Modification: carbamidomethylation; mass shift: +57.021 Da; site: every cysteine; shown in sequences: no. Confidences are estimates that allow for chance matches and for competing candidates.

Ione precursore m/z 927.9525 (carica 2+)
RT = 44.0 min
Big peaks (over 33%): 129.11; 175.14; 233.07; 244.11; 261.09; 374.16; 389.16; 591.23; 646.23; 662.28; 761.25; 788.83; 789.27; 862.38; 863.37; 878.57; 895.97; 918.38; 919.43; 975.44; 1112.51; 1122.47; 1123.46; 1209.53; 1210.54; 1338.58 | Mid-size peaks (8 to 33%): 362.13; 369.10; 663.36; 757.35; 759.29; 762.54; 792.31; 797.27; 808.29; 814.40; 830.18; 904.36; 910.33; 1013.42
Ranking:
- M(ox)IQQESFLTVADNSGAK (confidence 99%)
Mass error: +4.1 ppm; Bond coverage: 11 of 16; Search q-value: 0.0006; Residues whose order the peaks leave open: M1-I2, D12-N13, S14-K17
Peak identities: 362.13 [y4+]; 591.23 [y6+ +DN]; 662.28 [y7+ +A]; 761.25 [y8+ +V]; 862.38 [y9+ +T]; 975.44 [y10+ +L]; 1122.47 [y11+ +F]; 1209.53 [y12+ +S]; 1338.58 [y13+ +E]; 261.09 [b2+ +M(ox)I]; 389.16 [b3+ +Q]; 646.23 [b5+ +QE]; 129.11 [y1-H2O+]; 233.07 [a2+]; 663.36 [y7+ isotope]; 863.37 [y9+ isotope]; 1210.54 [y12+ isotope]

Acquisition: The sample: organism: marine plankton community; material: filtered near-surface seawater particles. The protein sample was treated with trypsin for digestion. Instrument | Orbitrap Fusion. Fragment masses are of low resolution, good to about 0.5 m/z.